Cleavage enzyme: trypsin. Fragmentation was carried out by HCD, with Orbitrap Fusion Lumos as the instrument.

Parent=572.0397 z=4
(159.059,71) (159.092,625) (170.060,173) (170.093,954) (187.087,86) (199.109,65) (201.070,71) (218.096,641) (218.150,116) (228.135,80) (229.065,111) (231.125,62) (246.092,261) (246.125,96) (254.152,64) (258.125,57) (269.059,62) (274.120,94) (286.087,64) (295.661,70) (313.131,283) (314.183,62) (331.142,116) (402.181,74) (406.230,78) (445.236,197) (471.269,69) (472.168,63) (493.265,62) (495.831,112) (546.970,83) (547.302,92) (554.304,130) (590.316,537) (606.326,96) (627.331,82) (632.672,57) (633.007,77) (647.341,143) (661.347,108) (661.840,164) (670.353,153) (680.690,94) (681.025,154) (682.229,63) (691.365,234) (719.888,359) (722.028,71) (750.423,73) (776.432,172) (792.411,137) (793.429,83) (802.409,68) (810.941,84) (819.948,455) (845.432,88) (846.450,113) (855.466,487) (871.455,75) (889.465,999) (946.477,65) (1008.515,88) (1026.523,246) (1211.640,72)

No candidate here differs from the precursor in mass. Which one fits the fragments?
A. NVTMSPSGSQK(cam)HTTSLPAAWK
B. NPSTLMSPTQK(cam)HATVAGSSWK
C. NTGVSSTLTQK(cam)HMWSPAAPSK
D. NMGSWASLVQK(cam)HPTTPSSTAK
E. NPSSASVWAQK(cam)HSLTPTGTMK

D
b and y ions matched in the spectrum: 0 for A, 0 for B, 0 for C, 21 for D and 1 for E.

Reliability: probable
Peak labels: imm W at 159.09, internal PT at 199.11, a2 at 218.10, y2 at 218.15, internal VQ at 228.14, b2-NH3 at 229.07, b2 at 246.09, internal SW-CO at 246.13, internal WA at 258.13, internal SW at 274.12, b3-NH3 at 286.09, y6^2+ at 295.66, internal GSW-H2O at 313.13, internal QK(cam) at 314.18, internal GSW at 331.14, internal GSWA at 402.18, y4 at 406.23, y9^2+ at 445.24, y5 at 493.27, y15^3+ at 546.97, y15^3+ iso1 at 547.30, y6 at 590.32, y11^2+ at 606.33, y17^3+ at 632.67, y17^3+ iso1 at 633.01, y12-H2O^2+ at 661.35, y12-NH3^2+ at 661.84, y12^2+ at 670.35, y19^3+ at 680.69, y19^3+ iso1 at 681.03, y7 at 691.37, y13^2+ at 719.89, y14^2+ at 776.43, y8 at 792.41, y15-H2O^2+ at 810.94, y15^2+ at 819.95, y16^2+ at 855.47, y9-H2O at 871.46, y9 at 889.47, y10-H2O at 1008.52, y10 at 1026.52, y11 at 1211.64